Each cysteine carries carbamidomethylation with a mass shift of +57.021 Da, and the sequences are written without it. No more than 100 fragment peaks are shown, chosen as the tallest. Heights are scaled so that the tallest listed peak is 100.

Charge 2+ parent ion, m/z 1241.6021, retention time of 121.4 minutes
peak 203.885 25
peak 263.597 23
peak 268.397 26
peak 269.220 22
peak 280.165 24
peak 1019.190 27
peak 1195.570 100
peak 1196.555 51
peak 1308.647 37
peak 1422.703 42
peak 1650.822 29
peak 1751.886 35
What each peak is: y11 1195.57, y12 +L 1308.65, y13 +N 1422.70, y15 +DI 1650.82, y16 +T 1751.89
Proposed sequence: ELSSSVQTDINLPYLTMDSSGPK
Posterior probability: 60%
Also possible: something unlisted (40%)

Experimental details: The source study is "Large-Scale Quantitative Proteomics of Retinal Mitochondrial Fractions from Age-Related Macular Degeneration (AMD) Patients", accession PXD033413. The sample material stems from Homo sapiens. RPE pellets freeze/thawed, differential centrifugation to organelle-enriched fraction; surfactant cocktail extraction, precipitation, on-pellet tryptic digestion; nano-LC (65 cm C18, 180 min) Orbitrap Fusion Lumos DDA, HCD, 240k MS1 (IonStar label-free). Experimental condition: material: retinal pigment epithelium, organelle-enriched fraction; clinical group: early AMD (Minnesota Grading System stage 2). The proteins had been digested by trypsin. The instrument was Orbitrap Fusion Lumos.